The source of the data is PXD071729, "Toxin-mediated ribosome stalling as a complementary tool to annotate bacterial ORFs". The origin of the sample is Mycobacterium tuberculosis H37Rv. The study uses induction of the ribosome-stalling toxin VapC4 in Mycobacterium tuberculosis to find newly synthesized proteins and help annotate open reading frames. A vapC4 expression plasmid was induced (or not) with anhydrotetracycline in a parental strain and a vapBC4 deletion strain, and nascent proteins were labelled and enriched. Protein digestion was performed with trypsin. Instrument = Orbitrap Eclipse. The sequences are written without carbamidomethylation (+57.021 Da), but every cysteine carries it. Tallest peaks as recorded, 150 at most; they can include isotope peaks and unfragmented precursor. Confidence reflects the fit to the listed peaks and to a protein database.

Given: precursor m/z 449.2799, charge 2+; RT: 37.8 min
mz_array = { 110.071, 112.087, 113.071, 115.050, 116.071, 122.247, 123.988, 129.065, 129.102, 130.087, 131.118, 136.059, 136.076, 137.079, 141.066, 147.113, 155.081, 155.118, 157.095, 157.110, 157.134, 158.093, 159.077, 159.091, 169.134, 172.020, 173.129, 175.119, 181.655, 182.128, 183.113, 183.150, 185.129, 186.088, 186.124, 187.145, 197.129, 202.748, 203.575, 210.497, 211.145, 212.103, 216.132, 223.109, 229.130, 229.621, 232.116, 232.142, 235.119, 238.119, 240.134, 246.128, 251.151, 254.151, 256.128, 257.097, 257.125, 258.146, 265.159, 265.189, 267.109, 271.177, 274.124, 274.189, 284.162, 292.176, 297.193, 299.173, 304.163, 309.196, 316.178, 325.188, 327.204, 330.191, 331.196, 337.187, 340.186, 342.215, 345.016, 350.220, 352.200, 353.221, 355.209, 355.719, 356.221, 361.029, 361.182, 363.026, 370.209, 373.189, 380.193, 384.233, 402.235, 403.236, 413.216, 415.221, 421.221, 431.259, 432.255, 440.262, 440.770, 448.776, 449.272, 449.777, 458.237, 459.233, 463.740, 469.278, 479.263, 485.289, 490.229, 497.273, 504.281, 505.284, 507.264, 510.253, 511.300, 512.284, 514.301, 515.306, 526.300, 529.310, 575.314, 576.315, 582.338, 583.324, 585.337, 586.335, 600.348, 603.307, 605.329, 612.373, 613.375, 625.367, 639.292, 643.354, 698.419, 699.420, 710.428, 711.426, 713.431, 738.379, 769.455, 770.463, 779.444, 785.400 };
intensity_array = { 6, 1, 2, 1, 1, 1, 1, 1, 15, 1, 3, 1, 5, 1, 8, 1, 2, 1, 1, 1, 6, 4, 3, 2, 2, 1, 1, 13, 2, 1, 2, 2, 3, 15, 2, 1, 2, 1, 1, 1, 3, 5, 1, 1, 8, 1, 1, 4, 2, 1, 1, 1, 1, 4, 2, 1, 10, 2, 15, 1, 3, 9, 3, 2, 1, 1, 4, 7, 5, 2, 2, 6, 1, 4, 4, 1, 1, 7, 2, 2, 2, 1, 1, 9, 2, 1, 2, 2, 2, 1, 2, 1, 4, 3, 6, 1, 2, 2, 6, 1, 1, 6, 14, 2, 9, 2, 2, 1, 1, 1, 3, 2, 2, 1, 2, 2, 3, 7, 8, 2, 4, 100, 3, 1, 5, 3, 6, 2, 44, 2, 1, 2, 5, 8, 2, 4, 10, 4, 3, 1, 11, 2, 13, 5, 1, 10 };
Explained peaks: y1 at 175.119, y2 at 304.163, y4 at 514.301, y5 at 585.337, y6 at 698.419, y7 at 769.455, y1-18 at 157.110, y1-17 at 158.093, y4-17 at 497.273, y5-18^2+ at 284.162, b2-18 at 182.128, b2-17 at 183.113, b7-18^2+ at 353.221, prec-17^2+ at 440.770, Imm-R-17 at 112.087, y4 isotope at 515.306, y6 isotope at 699.420, y7 isotope at 770.463
Likeliest peptide: KALAPLER
Certainty: 90%
Mods: none
Theoretical neutral mass: 896.5444 Da
Share of listed intensity explained: 13%
Backbone bonds with an ion: 6 of 7
Precursor neutral mass: 896.545 Da
Apparently also in the isolation window: HPVSPWGKPEGR, charge 3, m/z 449.57; its peaks: y2 at 232.142, b2 at 235.119, y3 at 361.182, b4 at 421.221, y4 at 458.237, y5 at 586.335, y6 at 643.354